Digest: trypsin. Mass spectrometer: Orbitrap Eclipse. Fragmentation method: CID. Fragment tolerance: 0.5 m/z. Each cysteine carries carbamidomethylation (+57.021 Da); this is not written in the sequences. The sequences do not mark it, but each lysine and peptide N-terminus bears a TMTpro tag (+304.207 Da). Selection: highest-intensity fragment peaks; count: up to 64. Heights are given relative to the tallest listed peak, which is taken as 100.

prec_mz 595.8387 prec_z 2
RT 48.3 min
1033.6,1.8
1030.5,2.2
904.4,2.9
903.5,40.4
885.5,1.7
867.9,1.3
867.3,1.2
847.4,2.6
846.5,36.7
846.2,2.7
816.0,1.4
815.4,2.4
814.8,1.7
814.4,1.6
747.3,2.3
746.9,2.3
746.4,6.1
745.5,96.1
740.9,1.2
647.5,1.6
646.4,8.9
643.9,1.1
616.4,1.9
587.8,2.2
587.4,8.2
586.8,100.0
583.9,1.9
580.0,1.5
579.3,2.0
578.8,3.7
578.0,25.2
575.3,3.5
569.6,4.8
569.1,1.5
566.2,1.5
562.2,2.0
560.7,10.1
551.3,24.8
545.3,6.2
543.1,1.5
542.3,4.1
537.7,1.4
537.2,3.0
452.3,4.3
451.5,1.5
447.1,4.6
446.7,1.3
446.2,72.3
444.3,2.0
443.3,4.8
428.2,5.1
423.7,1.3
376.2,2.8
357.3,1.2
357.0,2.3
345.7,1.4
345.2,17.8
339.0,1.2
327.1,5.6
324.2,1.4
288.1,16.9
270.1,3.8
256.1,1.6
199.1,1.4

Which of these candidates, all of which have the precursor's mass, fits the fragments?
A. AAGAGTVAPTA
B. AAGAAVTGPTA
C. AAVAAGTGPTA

B, namely AAGAAVTGPTA. Matched ions (b and y): 7 for A, 13 for B and 9 for C.

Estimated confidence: 99%
Assigned peaks: 288.1 (y3), 345.2 (y4), 446.2 (y5), 545.3 (y6), 815.4 (y10), 376.2 (b1), 575.3 (b4), 646.4 (b5), 745.5 (b6), 846.5 (b7), 903.5 (b8), 270.1 (y3-H2O), 327.1 (y4-H2O), 428.2 (y5-H2O), 586.8 (p-H2O²⁺), 647.5 (b5+i), 746.4 (b6+i), 847.4 (b7+i), 904.4 (b8+i)